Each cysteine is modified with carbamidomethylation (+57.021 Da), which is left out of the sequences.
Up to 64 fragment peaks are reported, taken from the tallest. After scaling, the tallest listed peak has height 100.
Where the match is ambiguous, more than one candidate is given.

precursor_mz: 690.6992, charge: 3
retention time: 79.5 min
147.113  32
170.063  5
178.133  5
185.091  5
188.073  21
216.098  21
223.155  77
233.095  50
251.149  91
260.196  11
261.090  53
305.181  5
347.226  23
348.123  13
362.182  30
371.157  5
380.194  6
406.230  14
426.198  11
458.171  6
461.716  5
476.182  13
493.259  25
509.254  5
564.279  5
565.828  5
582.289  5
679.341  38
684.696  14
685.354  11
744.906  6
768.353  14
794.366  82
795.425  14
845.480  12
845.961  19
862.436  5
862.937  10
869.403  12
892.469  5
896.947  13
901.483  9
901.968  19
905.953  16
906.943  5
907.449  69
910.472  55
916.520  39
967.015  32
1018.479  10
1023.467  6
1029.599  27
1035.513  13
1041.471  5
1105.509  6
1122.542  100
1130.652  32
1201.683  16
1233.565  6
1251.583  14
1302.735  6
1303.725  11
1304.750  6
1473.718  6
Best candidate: HLETTGETATLANRVESLK
Match confidence: 0.99
PTMs: none
Formula: C87H148N26O32
Monoisotopic mass: 2069.0753 Da
Error: +0.2 ppm
Matched intensity: 51%
From protein: Alanine--tRNA ligase (alaS, P61698)
Residues: 749-767
Organism: Bdellovibrio bacteriovorus
Neutral mass: 2069.076 Da
Fragment annotation:
147.113  32 [y1]
170.063  5 [none]
178.133  5 [none]
185.091  5 [none]
188.073  21 [none]
216.098  21 [none]
223.155  77 [a2]
233.095  50 [none]
251.149  91 [b2]
260.196  11 [y2]
261.090  53 [none]
305.181  5 [none]
347.226  23 [y3]
348.123  13 [none]
362.182  30 [b3-H2O]
371.157  5 [none]
380.194  6 [b3]
406.230  14 [none]
426.198  11 [b8-H2O 2+]
458.171  6 [none]
461.716  5 [b9-H2O 2+]
476.182  13 [none]
493.259  25 [none]
509.254  5 [none]
564.279  5 [b5-H2O]
565.828  5 [y10 2+]
582.289  5 [b5]
679.341  38 [none]
684.696  14 [parent-H2O 3+]
685.354  11 [none]
744.906  6 [y14 2+]
768.353  14 [b7]
794.366  82 [none]
795.425  14 [y15 2+]
845.480  12 [y7]
845.961  19 [y16 2+]
862.436  5 [b16 2+]
862.937  10 [none]
869.403  12 [b8]
892.469  5 [none]
896.947  13 [b17-H2O 2+]
901.483  9 [y17-H2O 2+]
901.968  19 [y17-NH3 2+]
905.953  16 [b17 2+]
906.943  5 [none]
907.449  69 [none]
910.472  55 [y17 2+]
916.520  39 [y8]
967.015  32 [y18 2+]
1018.479  10 [none]
1023.467  6 [b10-H2O]
1029.599  27 [y9]
1035.513  13 [none]
1041.471  5 [b10]
1105.509  6 [none]
1122.542  100 [none]
1130.652  32 [y10]
1201.683  16 [y11]
1233.565  6 [none]
1251.583  14 [none]
1302.735  6 [y12]
1303.725  11 [none]
1304.750  6 [none]
1473.718  6 [none]

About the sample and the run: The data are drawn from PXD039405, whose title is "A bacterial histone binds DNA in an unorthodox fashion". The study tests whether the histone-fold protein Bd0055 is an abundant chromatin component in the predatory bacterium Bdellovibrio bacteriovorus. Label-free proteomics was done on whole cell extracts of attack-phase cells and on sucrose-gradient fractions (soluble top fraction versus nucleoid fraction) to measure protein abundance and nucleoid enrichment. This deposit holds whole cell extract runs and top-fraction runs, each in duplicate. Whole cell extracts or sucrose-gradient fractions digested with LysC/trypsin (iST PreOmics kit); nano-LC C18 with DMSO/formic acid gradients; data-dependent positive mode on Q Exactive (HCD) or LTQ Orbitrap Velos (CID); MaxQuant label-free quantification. The sample: organism: Bdellovibrio bacteriovorus; material: cells; extract: whole cell extract; method: Q Exactive, HCD, 120 min gradient. Cleaved with trypsin. The fragments were produced by HCD.